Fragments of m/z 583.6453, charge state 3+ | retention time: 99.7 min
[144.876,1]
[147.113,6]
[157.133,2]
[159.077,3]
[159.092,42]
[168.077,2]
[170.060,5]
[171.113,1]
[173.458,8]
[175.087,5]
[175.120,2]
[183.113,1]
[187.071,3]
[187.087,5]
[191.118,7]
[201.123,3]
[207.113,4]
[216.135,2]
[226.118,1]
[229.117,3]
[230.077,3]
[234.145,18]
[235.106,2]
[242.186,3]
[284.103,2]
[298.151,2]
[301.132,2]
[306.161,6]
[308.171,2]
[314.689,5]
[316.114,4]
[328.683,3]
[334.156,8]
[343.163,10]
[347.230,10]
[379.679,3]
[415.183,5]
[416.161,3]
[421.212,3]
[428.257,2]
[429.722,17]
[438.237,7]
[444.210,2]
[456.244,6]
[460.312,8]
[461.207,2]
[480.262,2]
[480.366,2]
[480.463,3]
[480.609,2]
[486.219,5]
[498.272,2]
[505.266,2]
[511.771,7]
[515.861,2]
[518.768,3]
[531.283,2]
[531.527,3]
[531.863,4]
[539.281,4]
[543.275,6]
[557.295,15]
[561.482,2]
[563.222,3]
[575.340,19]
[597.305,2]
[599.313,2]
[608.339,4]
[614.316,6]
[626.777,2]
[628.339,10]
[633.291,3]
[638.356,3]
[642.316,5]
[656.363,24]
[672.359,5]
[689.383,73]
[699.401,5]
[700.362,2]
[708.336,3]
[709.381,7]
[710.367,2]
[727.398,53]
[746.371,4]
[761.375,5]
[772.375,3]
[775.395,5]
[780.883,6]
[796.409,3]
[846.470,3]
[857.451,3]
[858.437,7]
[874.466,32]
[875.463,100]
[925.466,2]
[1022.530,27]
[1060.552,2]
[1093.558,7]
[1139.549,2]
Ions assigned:
147.113 → y1
234.145 → y2
347.230 → y3
460.312 → y4
575.340 → y5
689.383 → y6
875.463 → y7
438.237 → y7^2+
1022.530 → y8
511.771 → y8^2+
1093.558 → y9
242.186 → b2
428.257 → b4
557.295 → b5
656.363 → b6
328.683 → b6^2+
727.398 → b7
874.466 → b8
1060.552 → b9
216.135 → y2-18
672.359 → y6-17
858.437 → y7-17
429.722 → y7-17^2+
539.281 → b5-18
638.356 → b6-18
709.381 → b7-18
710.367 → b7-17
857.451 → b8-17
699.401 → a7
846.470 → a8
159.077 → int(GE-28)
171.113 → int(VA)
183.113 → int(LS-18)
187.071 → int(GE)
201.123 → int(LS)
229.117 → int(EV)
230.077 → int(ND)
301.132 → int(WN)
306.161 → int(FW-28)
316.114 → int(GEE)
334.156 → int(FW)
343.163 → int(NDL)
415.183 → int(GEEV)
444.210 → int(KGEE)
456.244 → int(NDLL)
563.222 → int(FWND)
159.092 → W immonium
Sequence: LKGEEVAFWNDLLSK (99%)
Theoretical neutral mass: 1747.9145 Da; Precursor error: -0.2 ppm; Share of listed intensity explained: 77%; Bond coverage: 12 of 14; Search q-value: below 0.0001; Residues the ladder does not order: L1-K2, G3-E4

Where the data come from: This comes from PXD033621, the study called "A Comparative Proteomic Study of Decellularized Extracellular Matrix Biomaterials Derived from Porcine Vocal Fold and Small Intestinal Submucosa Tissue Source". Material from Sus scrofa was analysed. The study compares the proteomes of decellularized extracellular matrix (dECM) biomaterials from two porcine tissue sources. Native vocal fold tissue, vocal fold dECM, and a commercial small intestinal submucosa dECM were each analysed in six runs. Sample details: material: vocal fold; treatment: native (not decellularized). Enzyme used for proteolysis: trypsin. Note that the instrument was Orbitrap Fusion.